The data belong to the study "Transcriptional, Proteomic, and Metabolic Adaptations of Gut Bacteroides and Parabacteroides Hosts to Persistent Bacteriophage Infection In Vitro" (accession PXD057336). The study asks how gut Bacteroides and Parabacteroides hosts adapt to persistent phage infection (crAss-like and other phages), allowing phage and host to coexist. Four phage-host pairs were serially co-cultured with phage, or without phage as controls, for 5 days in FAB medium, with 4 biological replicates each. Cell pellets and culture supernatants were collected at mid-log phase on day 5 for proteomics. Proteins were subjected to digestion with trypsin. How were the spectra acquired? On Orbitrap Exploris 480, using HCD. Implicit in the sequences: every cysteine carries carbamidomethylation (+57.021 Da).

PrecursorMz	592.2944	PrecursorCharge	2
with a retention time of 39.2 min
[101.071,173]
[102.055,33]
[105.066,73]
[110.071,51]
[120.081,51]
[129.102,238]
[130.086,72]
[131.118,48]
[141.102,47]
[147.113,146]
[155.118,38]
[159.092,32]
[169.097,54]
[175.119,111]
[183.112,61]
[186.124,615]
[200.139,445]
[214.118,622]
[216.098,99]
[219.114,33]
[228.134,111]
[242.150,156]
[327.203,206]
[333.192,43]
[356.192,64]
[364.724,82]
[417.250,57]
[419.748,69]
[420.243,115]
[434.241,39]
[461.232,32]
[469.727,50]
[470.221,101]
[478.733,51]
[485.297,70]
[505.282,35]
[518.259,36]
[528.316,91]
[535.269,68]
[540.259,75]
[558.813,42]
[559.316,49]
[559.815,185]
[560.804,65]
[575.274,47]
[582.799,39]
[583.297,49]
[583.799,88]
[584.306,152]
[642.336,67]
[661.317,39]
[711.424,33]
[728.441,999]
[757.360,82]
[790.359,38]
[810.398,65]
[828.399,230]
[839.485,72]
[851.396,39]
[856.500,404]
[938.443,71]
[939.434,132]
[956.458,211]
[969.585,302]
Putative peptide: NLQADHATWK
How sure: 0.99
Mass error: -3.3 ppm | Explained intensity: 33% | Backbone bonds with an ion: 9 of 9 | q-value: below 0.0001 | Precursor neutral mass: 1182.574 Da
Annotation:
a(2) 200.139
y(1)-H2O 129.102
y(7) 828.399
y(8) 956.458
immonium Q 101.071
y(1) 147.113
y(8)-NH3 939.434
b(2) 228.134
y(8)-NH3 2+ 470.221
y(6) 757.360
y(1)-NH3 130.086
y(8)-H2O 938.443
y(9) 2+ 535.269
y(5) 642.336
y(7)-H2O 810.398
b(3) 356.192
immonium H 110.071
y(8) 2+ 478.733
y(8)-H2O 2+ 469.727
prec-H2O 2+ 583.297
y(2) 333.192
y(3) 434.241
b(8) 851.396
y(4) 505.282
immonium W 159.092
Probable second peptide in the scan: NVIQPTINKR [z=2] - y(1) 175.119, b(2) 214.118, b(3) 327.203, y(6) 728.441, y(7) 856.500, y(8) 969.585